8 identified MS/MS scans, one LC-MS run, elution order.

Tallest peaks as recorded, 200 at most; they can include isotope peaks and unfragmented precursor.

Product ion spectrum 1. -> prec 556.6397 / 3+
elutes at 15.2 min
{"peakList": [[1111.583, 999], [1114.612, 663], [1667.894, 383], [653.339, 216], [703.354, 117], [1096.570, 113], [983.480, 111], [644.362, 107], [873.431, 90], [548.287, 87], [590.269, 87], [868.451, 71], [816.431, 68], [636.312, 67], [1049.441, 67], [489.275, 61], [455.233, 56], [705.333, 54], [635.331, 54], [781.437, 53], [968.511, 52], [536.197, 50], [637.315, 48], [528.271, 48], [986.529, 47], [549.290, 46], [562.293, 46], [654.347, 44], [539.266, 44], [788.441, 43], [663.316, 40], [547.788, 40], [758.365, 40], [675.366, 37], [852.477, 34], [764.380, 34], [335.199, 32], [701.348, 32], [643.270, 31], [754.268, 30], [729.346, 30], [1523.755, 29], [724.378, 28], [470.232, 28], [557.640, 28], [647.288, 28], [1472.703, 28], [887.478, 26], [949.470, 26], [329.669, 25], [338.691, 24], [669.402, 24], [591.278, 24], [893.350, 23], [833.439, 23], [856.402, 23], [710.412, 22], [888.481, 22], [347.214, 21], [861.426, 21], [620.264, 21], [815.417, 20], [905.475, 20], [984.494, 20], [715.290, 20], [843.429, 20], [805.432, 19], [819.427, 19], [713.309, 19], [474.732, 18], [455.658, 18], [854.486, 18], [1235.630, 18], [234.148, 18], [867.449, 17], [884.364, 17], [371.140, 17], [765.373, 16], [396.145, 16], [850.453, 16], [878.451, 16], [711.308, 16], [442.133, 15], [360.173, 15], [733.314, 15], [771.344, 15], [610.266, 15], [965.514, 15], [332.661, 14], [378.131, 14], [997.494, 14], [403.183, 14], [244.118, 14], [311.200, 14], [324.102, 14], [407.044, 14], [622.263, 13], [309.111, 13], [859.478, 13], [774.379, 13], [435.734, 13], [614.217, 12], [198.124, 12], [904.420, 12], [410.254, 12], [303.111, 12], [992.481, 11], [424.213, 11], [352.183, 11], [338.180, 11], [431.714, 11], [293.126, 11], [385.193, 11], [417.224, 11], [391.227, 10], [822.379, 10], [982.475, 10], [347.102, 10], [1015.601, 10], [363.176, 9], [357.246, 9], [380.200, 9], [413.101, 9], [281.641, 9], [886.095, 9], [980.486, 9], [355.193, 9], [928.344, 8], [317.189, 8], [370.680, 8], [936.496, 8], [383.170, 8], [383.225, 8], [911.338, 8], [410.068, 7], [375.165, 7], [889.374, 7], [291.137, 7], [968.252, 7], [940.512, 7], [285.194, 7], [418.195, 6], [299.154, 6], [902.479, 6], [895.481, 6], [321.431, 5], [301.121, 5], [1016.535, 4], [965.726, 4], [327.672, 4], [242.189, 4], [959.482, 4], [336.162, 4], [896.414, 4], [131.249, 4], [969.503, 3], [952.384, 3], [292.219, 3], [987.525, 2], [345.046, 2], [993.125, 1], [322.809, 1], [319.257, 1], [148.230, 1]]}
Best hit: FRDNGLLAKPTHGNK
Estimated probability: 90%
Residues the ladder does not order: F1-G5, P10-T11, H12-K15
Ions assigned: 352.183 = b6++; 391.227 = y7++; 435.734 = b8-NH3++; 455.233 = y4; 539.266 = y5-NH3; 590.269 = b5; 591.278 = b5 13C; 635.331 = y6-H2O; 636.312 = y6-NH3; 637.315 = y6-NH3 13C; 653.339 = y6; 654.347 = y6 13C; 703.354 = b6; 781.437 = y7; 788.441 = a7; 816.431 = b7; 852.477 = y8; 859.478 = a8; 887.478 = b8; 888.481 = b8 13C; 1667.894 = p

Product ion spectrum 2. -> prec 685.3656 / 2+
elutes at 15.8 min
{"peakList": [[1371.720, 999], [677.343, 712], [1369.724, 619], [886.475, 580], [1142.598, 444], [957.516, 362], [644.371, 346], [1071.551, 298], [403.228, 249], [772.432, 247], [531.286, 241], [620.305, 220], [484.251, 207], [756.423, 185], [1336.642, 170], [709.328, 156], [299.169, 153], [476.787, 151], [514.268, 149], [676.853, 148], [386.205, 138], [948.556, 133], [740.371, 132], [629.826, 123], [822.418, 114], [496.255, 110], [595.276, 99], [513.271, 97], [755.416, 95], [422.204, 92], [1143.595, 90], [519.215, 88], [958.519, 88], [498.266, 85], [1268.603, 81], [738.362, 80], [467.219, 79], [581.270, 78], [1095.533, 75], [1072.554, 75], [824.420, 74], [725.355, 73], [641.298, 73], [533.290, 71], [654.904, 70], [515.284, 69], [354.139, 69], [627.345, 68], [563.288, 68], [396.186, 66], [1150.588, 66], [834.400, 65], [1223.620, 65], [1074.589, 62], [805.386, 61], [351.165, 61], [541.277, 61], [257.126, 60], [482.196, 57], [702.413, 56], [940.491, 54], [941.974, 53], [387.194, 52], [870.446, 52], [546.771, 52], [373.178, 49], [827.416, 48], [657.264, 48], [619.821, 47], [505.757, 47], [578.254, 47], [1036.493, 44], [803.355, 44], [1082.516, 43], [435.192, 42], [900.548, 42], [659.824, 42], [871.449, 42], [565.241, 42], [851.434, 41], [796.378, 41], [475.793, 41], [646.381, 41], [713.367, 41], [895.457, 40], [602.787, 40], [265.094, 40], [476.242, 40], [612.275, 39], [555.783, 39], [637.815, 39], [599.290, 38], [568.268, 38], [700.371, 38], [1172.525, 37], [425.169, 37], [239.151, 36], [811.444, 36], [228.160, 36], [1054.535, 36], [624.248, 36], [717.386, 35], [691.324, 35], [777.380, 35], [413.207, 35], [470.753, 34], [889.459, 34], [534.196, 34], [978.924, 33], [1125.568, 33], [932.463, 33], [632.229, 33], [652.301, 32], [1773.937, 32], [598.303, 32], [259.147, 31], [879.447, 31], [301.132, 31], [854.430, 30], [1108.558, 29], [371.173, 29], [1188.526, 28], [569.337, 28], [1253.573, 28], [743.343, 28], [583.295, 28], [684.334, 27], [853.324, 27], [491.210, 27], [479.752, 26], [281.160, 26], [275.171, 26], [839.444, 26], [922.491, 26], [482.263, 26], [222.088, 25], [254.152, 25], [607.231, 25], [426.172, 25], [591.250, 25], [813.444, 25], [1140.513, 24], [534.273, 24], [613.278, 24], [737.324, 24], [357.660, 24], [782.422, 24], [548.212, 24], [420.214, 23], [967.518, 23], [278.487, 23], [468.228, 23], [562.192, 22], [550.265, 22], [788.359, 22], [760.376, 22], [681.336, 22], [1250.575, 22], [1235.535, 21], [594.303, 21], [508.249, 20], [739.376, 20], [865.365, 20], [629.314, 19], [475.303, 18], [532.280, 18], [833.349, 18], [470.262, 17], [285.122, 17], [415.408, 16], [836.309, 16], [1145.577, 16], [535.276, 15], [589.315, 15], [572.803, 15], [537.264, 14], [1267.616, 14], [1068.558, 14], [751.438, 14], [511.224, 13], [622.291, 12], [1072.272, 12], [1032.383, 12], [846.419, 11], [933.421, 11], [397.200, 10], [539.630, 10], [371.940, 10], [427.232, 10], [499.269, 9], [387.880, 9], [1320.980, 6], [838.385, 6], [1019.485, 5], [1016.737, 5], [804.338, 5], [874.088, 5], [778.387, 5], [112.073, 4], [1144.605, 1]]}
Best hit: LNANANQLQQQK
Estimated probability: 99%
From protein: DNA recombination protein RmuC (Fjoh_0068, A5FNW9)
Position in protein: 41-52
Protein's organism: Flavobacterium johnsoniae
Residues the ladder does not order: L1-N2
Ions assigned: 257.126 = int(QQ); 275.171 = y2; 281.160 = b3-H2O; 299.169 = b3; 386.205 = y3-NH3; 396.186 = b4-NH3; 403.228 = y3; 413.207 = b4; 427.232 = int(ANQL); 467.219 = b5-NH3; 470.753 = y8-NH3++; 484.251 = b5; 498.266 = int(QLQQ); 499.269 = int(QLQQ) 13C; 514.268 = y4-NH3; 531.286 = y4; 563.288 = y10-NH3++; 581.270 = b6-NH3; 598.303 = b6; 620.305 = y11-NH3++; 627.345 = y5-NH3; 644.371 = y5; 676.853 = p-NH3++; 709.328 = b7-NH3; 755.416 = y6-NH3; 772.432 = y6; 811.444 = a8; 822.418 = b8-NH3; 839.444 = b8; 886.475 = y7; 940.491 = y8-NH3; 957.516 = y8; 958.519 = y8 13C; 1054.535 = y9-NH3; 1071.551 = y9; 1072.554 = y9 13C; 1095.533 = b10; 1125.568 = y10-NH3; 1142.598 = y10; 1143.595 = y10 13C; 1144.605 = y10 13C2; 1223.620 = b11; 1369.724 = p

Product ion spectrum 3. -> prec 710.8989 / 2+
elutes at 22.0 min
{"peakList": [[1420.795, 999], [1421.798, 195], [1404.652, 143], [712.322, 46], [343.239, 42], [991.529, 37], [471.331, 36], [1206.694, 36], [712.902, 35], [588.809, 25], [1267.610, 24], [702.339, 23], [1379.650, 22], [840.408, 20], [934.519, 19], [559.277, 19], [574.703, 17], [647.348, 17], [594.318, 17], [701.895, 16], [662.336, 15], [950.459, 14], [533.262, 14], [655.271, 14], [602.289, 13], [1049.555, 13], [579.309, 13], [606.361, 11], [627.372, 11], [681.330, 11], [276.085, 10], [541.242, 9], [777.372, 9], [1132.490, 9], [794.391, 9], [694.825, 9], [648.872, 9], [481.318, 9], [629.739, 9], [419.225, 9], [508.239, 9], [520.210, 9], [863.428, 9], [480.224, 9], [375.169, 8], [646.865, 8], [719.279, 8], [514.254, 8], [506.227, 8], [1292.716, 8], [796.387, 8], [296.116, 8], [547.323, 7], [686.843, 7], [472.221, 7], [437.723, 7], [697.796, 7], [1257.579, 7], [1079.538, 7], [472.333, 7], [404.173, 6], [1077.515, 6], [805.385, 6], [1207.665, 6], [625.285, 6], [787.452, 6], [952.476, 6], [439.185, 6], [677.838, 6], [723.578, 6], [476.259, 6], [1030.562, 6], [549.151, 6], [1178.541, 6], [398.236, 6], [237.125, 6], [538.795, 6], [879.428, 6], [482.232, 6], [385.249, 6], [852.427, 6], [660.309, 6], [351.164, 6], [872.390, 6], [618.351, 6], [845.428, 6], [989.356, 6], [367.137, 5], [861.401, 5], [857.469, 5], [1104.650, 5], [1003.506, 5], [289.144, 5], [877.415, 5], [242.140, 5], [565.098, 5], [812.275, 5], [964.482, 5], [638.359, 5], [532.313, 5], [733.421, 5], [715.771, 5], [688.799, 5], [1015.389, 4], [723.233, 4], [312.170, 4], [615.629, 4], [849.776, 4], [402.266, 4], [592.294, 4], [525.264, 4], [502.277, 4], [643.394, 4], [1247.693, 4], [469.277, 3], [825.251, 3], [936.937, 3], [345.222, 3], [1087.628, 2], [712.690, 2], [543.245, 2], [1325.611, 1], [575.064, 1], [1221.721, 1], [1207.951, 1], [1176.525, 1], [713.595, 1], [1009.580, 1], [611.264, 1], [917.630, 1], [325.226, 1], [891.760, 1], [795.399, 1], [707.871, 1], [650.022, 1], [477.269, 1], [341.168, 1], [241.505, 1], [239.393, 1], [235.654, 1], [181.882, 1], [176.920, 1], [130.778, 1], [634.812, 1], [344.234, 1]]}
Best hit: KSTLGFC[Carbamidomethyl]GVKPVK
Estimated probability: 90%
From protein: Putative NADPH-quinone reductase (Modulator of drug activity B) (SAMN05444388_1021, A0A1M5IAZ4)
Position in protein: 150-162
Protein's organism: Flavobacterium johnsoniae
Residues the ladder does not order: S2-L4, G8-V9, P11-K13
Ions assigned: 325.226 = y3-H2O; 343.239 = y3; 469.277 = b5-H2O; 471.331 = y4; 472.333 = y4 13C; 579.309 = b11-H2O++; 646.865 = y12++; 701.895 = p-H2O++; 777.372 = b7-NH3; 787.452 = y7; 794.391 = b7; 795.399 = b7 13C; 934.519 = y8; 950.459 = b9; 991.529 = y9; 1292.716 = y12; 1420.795 = p; 1421.798 = p 13C

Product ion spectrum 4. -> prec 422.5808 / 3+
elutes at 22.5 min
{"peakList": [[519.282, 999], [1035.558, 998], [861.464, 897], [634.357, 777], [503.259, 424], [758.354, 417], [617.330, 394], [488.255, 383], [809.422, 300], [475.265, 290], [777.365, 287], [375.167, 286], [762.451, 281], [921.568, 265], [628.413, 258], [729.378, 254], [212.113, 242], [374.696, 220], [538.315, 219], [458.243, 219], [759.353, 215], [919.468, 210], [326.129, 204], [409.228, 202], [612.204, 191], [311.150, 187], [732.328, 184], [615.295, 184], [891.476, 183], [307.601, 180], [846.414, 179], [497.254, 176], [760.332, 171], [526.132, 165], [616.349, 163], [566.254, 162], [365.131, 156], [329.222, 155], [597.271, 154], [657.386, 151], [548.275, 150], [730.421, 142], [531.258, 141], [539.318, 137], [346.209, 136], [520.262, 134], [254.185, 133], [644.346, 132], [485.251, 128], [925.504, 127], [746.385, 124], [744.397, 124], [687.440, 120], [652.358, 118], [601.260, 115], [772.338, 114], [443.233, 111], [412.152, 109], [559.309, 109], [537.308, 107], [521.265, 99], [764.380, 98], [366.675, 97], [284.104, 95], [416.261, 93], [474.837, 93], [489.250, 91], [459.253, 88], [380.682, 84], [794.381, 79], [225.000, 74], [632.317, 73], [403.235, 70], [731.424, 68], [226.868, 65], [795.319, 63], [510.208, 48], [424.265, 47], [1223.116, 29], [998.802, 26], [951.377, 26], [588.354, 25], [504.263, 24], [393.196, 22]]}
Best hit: LVQYKPNYIK
Estimated probability: 90%
From protein: Membrane protein YfhO (SAMN05444388_105170, A0A1M5NYH9)
Position in protein: 708-717
Protein's organism: Flavobacterium johnsoniae
Residues the ladder does not order: L1-Q3, N7-K10
Ions assigned: 537.308 = y4; 617.330 = y5-NH3; 634.357 = y5; 762.451 = y6; 925.504 = y7

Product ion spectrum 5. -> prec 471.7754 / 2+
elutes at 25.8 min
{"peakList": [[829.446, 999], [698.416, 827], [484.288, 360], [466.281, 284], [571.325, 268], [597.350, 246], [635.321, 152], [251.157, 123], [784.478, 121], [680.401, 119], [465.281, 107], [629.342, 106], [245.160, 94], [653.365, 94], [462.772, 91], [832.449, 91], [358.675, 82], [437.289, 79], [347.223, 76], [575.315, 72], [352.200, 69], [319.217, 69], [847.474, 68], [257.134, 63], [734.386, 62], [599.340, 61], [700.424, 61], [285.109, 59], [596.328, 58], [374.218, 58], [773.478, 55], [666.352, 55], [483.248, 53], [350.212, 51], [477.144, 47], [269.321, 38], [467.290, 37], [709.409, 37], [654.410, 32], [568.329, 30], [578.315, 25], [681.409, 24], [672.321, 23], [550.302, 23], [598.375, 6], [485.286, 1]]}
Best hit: LMTIHISK
Estimated probability: 99%
Residues the ladder does not order: T3-I4, S7-K8
Ions assigned: 347.223 = y3; 352.200 = int(TIH); 462.772 = p-H2O++; 465.281 = int(TIHI); 466.281 = y4-H2O; 484.288 = y4; 568.329 = a5; 578.315 = b5-H2O; 596.328 = b5; 680.401 = y6-H2O; 681.409 = a6; 698.416 = y6; 709.409 = b6; 829.446 = y7

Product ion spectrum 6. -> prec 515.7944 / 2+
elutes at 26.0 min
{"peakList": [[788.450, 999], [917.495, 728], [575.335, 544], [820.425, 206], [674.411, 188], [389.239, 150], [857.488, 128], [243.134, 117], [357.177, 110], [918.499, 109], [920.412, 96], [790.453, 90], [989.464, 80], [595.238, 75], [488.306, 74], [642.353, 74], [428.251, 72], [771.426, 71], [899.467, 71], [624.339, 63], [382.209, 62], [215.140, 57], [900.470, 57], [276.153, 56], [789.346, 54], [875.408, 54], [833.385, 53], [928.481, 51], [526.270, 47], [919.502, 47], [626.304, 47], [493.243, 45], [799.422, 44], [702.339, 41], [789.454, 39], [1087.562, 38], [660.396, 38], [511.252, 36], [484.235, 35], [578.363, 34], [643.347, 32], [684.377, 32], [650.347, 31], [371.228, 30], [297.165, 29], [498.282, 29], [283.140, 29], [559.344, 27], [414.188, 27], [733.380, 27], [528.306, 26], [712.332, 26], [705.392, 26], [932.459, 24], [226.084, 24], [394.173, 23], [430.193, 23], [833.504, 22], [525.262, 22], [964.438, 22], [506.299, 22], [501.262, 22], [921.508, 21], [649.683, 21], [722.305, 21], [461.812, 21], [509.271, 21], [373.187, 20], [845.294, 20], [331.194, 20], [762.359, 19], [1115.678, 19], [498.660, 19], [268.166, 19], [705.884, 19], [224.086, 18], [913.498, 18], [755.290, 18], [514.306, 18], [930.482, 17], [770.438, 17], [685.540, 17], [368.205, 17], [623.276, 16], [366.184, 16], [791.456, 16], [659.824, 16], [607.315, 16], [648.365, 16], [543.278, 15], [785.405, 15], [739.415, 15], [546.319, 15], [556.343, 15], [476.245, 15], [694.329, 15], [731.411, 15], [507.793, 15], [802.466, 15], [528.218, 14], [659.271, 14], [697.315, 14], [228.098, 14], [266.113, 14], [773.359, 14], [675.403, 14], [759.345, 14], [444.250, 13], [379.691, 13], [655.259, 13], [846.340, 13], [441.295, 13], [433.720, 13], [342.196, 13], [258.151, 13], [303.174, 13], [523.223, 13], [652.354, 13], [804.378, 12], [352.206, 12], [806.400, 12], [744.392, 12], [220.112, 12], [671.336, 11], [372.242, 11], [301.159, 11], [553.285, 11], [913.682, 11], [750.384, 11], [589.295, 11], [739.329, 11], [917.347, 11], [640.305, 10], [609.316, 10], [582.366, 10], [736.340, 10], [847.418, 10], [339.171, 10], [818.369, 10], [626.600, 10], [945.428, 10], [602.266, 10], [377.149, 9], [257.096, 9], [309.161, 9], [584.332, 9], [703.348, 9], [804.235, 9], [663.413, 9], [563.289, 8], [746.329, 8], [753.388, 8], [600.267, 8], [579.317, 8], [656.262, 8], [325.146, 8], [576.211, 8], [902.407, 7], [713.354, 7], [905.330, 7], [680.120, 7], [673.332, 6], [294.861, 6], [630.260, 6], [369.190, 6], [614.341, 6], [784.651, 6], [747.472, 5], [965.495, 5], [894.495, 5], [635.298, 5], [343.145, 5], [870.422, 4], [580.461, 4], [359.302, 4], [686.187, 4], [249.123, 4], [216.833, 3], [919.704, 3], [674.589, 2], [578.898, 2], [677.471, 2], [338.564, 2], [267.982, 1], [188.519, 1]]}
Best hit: IENVSVLEK
Estimated probability: 99%
From protein: CarboxypepD_reg-like domain-containing protein (SAMN05444388_102348, A0A1M5J1J0)
Position in protein: 140-148
Protein's organism: Flavobacterium johnsoniae
Residues the ladder does not order: E8-K9
Ions assigned: 215.140 = a2; 243.134 = b2; 276.153 = y2; 339.171 = b3-H2O; 357.177 = b3; 371.228 = y3-H2O; 389.239 = y3; 430.193 = int(ENVS); 488.306 = y4; 525.262 = b5-H2O; 543.278 = b5; 575.335 = y5; 624.339 = b6-H2O; 642.353 = b6; 674.411 = y6; 770.438 = y7-H2O; 771.426 = y7-NH3; 788.450 = y7; 789.454 = y7 13C; 917.495 = y8; 918.499 = y8 13C; 919.502 = y8 13C2

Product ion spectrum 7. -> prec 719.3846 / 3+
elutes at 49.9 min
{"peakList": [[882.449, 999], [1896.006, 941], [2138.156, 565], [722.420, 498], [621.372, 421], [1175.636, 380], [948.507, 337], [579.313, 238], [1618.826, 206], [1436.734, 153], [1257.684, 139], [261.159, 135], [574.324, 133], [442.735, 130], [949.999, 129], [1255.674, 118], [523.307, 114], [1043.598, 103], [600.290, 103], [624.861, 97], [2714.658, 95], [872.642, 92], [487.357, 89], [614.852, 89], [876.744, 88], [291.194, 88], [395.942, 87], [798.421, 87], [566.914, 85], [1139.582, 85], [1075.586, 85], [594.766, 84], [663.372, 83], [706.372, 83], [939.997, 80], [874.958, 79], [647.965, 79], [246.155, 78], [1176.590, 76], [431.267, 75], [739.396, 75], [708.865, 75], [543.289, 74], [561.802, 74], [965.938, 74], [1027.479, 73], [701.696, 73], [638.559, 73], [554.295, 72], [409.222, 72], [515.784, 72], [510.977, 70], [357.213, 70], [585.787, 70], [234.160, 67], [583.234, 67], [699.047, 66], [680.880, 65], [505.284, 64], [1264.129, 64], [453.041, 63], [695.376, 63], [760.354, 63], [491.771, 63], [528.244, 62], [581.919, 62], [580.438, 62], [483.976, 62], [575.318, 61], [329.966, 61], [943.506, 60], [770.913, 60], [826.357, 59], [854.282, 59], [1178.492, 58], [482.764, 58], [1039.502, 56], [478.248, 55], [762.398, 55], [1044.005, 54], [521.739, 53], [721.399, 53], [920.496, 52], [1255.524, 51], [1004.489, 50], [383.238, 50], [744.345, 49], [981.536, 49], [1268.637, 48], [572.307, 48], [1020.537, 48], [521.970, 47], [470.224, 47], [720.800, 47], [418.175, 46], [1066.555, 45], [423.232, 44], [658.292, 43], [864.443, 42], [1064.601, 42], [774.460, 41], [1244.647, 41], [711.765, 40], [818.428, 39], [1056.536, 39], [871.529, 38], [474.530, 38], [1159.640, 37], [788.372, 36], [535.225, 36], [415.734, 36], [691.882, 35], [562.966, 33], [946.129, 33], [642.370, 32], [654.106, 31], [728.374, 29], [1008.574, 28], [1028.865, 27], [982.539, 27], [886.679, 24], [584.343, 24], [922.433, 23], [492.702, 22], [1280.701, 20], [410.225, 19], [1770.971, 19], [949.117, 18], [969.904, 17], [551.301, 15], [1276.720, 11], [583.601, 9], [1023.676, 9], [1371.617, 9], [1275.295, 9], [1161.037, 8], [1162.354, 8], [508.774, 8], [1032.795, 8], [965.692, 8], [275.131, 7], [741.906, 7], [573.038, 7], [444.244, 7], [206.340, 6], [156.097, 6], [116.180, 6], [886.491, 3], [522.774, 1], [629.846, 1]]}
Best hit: FIGIDKLTEGTVC[Carbamidomethyl]TVLYAR
Estimated probability: 99%
From protein: Nucleotidyl transferase (Fjoh_0347, A5FN42)
Position in protein: 81-99
Protein's organism: Flavobacterium johnsoniae
Residues the ladder does not order: F1-I2, G3-I4, D5-T8, G10-T11, V15-L16, A18-R19
Ions assigned: 246.155 = y2; 261.159 = b2; 357.213 = int(IDK); 409.222 = y3; 410.225 = y3 13C; 418.175 = int(GTVC[Carbamidomethyl]); 431.267 = b4; 505.284 = y4-NH3; 579.313 = b11-H2O++; 621.372 = y5; 708.865 = b13-H2O++; 722.420 = y6; 864.443 = y7-H2O; 882.449 = y7; 939.997 = y17-NH3++; 948.507 = y17++; 981.536 = y8; 982.539 = y8 13C; 1139.582 = y10; 1175.636 = b11; 1257.684 = b12-NH3; 1268.637 = y11; 1896.006 = y17

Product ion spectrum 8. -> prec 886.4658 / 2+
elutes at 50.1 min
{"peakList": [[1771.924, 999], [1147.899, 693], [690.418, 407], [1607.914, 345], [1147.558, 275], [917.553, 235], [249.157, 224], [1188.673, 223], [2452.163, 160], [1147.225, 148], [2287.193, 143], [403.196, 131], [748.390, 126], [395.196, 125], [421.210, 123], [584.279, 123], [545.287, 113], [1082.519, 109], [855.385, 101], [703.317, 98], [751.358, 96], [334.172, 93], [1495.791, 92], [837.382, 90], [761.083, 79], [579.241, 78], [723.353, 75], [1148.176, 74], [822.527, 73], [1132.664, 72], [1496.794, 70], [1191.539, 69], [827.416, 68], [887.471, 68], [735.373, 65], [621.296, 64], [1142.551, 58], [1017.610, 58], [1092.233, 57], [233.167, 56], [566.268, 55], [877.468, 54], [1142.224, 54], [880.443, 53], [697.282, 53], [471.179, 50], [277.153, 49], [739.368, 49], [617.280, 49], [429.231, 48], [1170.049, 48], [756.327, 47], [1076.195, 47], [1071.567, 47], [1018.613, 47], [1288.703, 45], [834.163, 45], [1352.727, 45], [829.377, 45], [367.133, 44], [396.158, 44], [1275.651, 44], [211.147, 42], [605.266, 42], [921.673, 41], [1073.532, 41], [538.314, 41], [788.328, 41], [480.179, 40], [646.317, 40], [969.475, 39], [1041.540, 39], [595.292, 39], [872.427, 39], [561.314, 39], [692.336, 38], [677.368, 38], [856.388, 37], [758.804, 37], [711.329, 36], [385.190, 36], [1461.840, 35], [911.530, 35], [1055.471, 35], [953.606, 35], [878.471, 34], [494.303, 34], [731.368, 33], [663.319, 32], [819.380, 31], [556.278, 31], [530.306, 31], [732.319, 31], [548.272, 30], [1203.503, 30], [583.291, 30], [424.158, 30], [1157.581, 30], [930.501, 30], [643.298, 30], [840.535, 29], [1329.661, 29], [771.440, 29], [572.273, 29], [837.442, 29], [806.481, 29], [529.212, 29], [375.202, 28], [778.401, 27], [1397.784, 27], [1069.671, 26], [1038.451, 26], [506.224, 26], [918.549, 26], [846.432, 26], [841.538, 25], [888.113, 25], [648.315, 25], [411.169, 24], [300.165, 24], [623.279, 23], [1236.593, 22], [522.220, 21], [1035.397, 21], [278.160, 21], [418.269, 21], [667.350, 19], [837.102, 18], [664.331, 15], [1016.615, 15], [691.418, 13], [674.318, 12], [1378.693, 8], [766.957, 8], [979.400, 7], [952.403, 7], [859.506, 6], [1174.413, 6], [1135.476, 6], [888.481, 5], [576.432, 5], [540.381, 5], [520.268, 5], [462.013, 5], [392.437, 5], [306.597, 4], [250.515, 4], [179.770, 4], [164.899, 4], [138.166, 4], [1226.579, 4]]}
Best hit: YIGSYGDVINPVAYLK
Estimated probability: 99%
Residues the ladder does not order: Y1-I2, G6-D7, I9-N10, P11-V12, A13-K16
Ions assigned: 249.157 = a2; 277.153 = b2; 334.172 = b3; 403.196 = b4-H2O; 421.210 = b4; 494.303 = y4; 556.278 = a5; 566.268 = b5-H2O; 584.279 = b5; 623.279 = b6-H2O; 690.418 = y6; 691.418 = y6 13C; 748.390 = y14++; 756.327 = b7; 837.382 = b8-H2O; 855.385 = b8; 856.388 = b8 13C; 877.468 = p-H2O++; 917.553 = y8; 918.549 = y8 13C; 1016.615 = y9; 1082.519 = b10; 1188.673 = y11; 1495.791 = y14; 1496.794 = y14 13C; 1771.924 = p

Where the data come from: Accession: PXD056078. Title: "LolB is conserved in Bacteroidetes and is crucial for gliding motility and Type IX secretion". The sample under study is from Flavobacterium johnsoniae. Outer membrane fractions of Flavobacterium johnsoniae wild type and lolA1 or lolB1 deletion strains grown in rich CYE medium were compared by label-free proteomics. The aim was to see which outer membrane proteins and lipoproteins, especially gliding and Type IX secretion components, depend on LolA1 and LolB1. For digestion, trypsin was used. Mass spectrometer used: timsTOF Pro.